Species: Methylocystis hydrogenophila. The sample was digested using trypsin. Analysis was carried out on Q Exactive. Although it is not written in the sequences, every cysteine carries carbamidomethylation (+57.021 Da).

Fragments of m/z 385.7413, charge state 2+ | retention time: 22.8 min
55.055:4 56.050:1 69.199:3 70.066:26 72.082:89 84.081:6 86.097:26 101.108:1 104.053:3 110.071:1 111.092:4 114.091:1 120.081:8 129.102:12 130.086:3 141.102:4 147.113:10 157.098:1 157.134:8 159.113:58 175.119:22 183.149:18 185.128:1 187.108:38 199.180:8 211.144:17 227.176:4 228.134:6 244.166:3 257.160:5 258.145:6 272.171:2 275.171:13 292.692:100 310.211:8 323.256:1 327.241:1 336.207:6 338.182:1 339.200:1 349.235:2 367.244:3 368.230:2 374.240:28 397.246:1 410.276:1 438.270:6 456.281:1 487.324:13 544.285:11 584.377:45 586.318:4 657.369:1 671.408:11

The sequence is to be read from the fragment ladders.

The precursor ion (m/z 385.7413, charge 2+) has a neutral mass of 769.468 Da.

Series: y; read from: C-terminus; start: water plus a proton (19.018):
y1 147.113: +128.095 = K
y2 275.171: +128.058 = Q
y3 374.240: +99.069 = V
y4 487.324: +113.084 = L/I
y5 584.377: +97.053 = P
y6 671.408: +87.031 = S
Delta (MH+ - last y): 99.07 = V

b ions in order from the N-terminus, measured from a proton (1.007):
b2 187.108: +186.101 = a mass that would fit S + V
b4 397.246: +210.138 = a mass that would fit L/I + P
Mass difference, last b ion to MH+ minus H2O: 355.22 = a gap, left open

The matched peptide reads VSPIVQK and has a calculated mass of 769.470 Da. These steps cannot tell L from I.

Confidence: 0.99
Matched peaks: immonium P = 70.066; immonium V = 72.082; immonium K-NH3 = 84.081; immonium L/I = 86.097; immonium K = 101.108; y1-H2O = 129.102; y1-NH3 = 130.086; y1 = 147.113; a2 = 159.113; internal PI-CO = 183.149; b2 = 187.108; internal PI = 211.144; internal VQ = 228.134; y4++ = 244.166; y2-H2O = 257.160; y2-NH3 = 258.145; y2 = 275.171; y5++ = 292.692; internal PIV = 310.211; y6++ = 336.207; y3 = 374.240; b4 = 397.246; internal PIVQ = 438.270; y4 = 487.324; y5 = 584.377; y6 = 671.408